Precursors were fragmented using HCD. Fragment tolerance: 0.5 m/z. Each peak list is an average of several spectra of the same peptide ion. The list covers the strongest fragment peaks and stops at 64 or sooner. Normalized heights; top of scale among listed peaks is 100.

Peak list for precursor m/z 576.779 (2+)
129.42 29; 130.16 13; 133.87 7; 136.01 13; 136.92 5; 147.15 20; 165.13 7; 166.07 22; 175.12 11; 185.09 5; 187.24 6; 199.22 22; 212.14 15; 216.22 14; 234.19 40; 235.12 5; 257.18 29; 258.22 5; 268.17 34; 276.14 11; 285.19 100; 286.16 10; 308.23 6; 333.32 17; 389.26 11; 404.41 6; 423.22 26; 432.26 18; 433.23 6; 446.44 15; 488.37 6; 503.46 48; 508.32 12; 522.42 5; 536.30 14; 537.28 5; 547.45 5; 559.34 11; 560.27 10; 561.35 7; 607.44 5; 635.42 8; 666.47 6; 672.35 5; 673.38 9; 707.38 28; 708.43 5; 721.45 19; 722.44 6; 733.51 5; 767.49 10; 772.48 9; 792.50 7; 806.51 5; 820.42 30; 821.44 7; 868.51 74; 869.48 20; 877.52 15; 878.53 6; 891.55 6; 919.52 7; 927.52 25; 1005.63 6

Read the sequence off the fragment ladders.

Precursor (2+) at m/z 576.779: neutral mass 1151.543 Da.

y series, read from the C-terminus, starting from water plus a proton (19.018):
y1 147.15: +128.13 = K/Q
y2 234.19: +87.04 = S
y3 333.32: +99.13 = V
y4 446.44: +113.12 = L/I
y6 721.45: +275.01 = a mass that would fit F + K/Q, or K/Q + M(+15.99)
y7 868.51: +147.06 = F
y8 1005.63: +137.12 = H
The gap from the last y ion to the whole peptide (MH+) is 146.92, which corresponds to F

We read the b series from the N-terminus, starting from a proton (1.007):
b2 285.19: +284.18 = a mass that would fit F + H, or H + M(+15.99), or K/Q + R
b3 432.26: +147.07 = F
b5 707.38: +275.12 = a mass that would fit F + K/Q, or K/Q + M(+15.99)
b6 820.42: +113.04 = L/I
b7 919.52: +99.10 = V
(MH+ - H2O) less the final b ion: 215.02 = a mass that would fit K/Q + S, or N + T

Partial sequence: FHF<gap 275.12>LVS(K/Q). Any L could be I.

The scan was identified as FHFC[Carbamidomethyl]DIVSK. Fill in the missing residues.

275.12 = C[Carbamidomethyl]D (calculated 275.058)
Whole peptide: calculated 1151.543 Da, measured 1151.543.

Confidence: 99%
What each peak is:
130.16	y1-NH3
147.15	y1
216.22	y2-H2O
234.19	y2
257.18	a2
285.19	b2
333.32	y3
404.41	a3
432.26	b3
433.23	b3 M+1
446.44	y4
503.46	y8++
707.38	b5
708.43	b5 M+1
721.45	y6
722.44	y6 M+1
792.50	a6
820.42	b6
821.44	b6 M+1
868.51	y7
869.48	y7 M+1
891.55	a7
919.52	b7
1005.63	y8